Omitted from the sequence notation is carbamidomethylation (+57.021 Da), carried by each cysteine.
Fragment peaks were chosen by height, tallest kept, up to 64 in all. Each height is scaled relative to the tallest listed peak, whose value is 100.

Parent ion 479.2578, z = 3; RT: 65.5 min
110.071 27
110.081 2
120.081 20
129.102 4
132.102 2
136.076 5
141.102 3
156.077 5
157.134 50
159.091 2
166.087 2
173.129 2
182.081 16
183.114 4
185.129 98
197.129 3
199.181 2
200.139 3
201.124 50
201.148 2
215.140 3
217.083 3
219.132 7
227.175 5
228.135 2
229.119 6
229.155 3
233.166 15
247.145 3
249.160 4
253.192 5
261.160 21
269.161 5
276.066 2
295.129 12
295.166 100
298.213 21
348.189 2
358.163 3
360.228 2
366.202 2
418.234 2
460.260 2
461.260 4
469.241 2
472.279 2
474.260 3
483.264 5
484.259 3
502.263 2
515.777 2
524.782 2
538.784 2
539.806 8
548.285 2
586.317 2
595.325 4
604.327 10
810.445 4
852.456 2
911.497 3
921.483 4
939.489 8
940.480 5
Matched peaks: 132.10 = y(1) +I | 269.16 = y(2) +H | 484.26 = y(5) +AGS | 483.26 = y(9)++ | 539.81 = y(10)++ +I | 604.33 = y(11)++ +E | 229.12 = b(2) +DL | 358.16 = b(3) +E | 474.26 = y(9)-H2O++ | 595.33 = y(11)-H2O++ | 201.12 = a(2) | 228.14 = int(VAG) | 110.07 = imm H
Assignment: DLEIERPVAGSHI - 75%; alternatively none of these - 25%

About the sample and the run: The sample originates from Danio rerio. Recorded for this sample: material: gut; genotype: wild type. The protease here was trypsin. Which instrument and fragmentation? Orbitrap Exploris 480 and HCD.